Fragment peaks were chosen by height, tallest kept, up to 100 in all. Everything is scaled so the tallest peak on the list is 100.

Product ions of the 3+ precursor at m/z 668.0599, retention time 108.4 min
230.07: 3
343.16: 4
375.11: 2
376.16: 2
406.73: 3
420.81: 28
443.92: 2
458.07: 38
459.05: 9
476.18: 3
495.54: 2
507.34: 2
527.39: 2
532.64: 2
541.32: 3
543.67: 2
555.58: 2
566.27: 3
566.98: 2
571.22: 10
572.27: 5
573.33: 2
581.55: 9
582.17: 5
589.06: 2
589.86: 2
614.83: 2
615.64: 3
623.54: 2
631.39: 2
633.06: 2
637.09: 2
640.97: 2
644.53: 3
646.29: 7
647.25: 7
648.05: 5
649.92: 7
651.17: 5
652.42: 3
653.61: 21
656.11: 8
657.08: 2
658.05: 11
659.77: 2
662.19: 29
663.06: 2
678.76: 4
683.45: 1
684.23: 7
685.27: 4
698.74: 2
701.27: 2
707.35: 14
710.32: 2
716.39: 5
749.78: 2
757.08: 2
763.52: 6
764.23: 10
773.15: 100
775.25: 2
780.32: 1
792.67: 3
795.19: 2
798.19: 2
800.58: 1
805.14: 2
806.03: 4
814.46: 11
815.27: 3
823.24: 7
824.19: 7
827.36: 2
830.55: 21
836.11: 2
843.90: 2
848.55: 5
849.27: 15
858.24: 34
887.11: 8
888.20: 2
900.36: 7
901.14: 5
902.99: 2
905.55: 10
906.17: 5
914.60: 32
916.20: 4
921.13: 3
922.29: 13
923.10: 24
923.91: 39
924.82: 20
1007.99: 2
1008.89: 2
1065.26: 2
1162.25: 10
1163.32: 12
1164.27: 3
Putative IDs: {"(tmt)-LDLIRPGSFQGLTSLR": 0.99}
Formula: C87[13C]4H153N24[15N]O25
Monoisotopic mass: 2001.1574 Da
Explained intensity: 53%
Backbone bonds with an ion: 11 of 15
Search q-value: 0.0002
Protein match: Leucine-rich repeat-containing protein 4B (Lrrc4b, P0C192)
Location: 243-258
Precursor neutral mass: 2001.158 Da
Order taken from the database: P6-S8, F9-Q10, G11-L12
Matched peaks:
m/z 476.18: y4
m/z 646.29: y6
m/z 1162.25: y11
m/z 581.55: y11²⁺
m/z 659.77: y12²⁺
m/z 716.39: y13²⁺
m/z 773.15: y14²⁺
m/z 830.55: y15²⁺
m/z 343.16: b1
m/z 458.07: b2
m/z 571.22: b3
m/z 684.23: b4
m/z 420.81: b5²⁺
m/z 541.32: b8²⁺
m/z 678.76: b10²⁺
m/z 814.46: b13²⁺
m/z 858.24: b14²⁺
m/z 914.60: b15²⁺
m/z 905.55: b15-H2O²⁺
m/z 707.35: b11²⁺ or y13-H2O²⁺
m/z 849.27: b14-NH3²⁺ or b14-H2O²⁺
m/z 662.19: precursor-H2O³⁺
m/z 459.05: b2 iso1
m/z 685.27: b4 iso1

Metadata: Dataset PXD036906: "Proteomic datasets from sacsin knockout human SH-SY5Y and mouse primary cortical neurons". Species sampled: Mus musculus. Protease: trypsin. Ion dissociation was performed by CID. MS2 resolution: low (0.5 m/z tolerance).